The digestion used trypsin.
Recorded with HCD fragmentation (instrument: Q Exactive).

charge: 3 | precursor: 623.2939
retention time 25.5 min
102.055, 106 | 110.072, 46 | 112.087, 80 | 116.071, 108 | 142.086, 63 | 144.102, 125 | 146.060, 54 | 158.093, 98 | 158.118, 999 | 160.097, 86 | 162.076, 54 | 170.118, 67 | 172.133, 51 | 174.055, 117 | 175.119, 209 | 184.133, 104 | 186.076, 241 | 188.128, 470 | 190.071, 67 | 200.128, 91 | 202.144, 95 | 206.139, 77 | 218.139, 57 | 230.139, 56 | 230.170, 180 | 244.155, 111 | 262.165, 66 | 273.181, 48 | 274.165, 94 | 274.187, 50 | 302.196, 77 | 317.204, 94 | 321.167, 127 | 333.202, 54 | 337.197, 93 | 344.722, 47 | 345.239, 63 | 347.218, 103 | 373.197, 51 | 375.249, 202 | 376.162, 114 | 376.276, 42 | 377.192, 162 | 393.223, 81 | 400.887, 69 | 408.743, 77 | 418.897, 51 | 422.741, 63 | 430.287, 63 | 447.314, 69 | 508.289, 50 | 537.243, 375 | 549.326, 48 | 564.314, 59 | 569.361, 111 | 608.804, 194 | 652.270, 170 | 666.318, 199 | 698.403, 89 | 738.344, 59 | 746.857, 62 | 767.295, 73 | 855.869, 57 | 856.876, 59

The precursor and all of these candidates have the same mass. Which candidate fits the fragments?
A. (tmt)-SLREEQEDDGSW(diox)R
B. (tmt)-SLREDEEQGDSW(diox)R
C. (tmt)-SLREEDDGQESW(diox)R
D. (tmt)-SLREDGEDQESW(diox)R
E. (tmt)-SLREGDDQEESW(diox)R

Option: A; peptide: (tmt)-SLREEQEDDGSW(diox)R.

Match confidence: 0.90
Interpreted peaks: {"immonium E": 102.06, "immonium R-NH3": 112.09, "y1-NH3": 158.09, "y1": 175.12, "intact tag": 230.17, "b1": 317.20, "y2-NH3": 376.16, "b5++": 422.74, "b2": 430.29, "y4": 537.24, "b3-NH3": 569.36, "b8++": 608.80, "y5": 652.27, "b9++": 666.32, "b4-NH3": 698.40, "b11++": 738.34, "y6": 767.30}